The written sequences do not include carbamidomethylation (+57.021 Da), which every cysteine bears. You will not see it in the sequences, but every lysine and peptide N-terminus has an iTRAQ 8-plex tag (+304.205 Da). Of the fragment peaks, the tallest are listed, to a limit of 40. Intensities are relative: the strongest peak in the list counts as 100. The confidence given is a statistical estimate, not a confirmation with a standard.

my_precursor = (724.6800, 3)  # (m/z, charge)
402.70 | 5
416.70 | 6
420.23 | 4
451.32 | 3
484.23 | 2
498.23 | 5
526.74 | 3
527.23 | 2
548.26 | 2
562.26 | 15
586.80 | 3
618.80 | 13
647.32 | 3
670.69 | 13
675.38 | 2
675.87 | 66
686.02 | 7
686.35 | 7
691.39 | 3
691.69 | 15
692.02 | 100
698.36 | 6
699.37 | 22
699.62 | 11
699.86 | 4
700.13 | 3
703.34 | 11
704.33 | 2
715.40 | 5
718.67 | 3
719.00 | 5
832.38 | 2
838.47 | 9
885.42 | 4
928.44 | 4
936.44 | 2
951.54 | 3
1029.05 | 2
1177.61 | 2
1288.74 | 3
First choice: DGM(+15.99)AHYGAIGNFS(+79.97)K
Confidence: 0.99
Elemental formula: C78[13C]14H143N24[15N]2O30PS; Mass error: -6.9 ppm; Cleavages seen: 9 of 13; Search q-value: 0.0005; Neutral mass: 2171.018 Da; Stretches of unproven order: G2-H5, F12-S13
Interpreted peaks:
| m/z | ion |
|---|---|
| 451.32 | y1 |
| 936.44 | y5 |
| 420.23 | b1 |
| 832.38 | b5 |
| 416.70 | b5^2 |
| 498.23 | b6^2 |
| 526.74 | b7^2 |
| 562.26 | b8^2 |
| 618.80 | b9^2 |
| 647.32 | b10^2 |
| 704.33 | b11^2 |
| 838.47 | y5-H3PO4 |
| 951.54 | y6-H3PO4 |
| 692.02 | parent-H3PO4^3 |
| 703.34 | parent-CH4SO^3 |
| 718.67 | parent-H2O^3 |
| 719.00 | parent-NH3^3 |

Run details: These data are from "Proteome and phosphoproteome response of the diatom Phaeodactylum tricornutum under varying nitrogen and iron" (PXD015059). This sample is of Phaeodactylum tricornutum origin. Proteins were proteolysed with trypsin. The instrument in this experiment was LTQ Orbitrap Velos.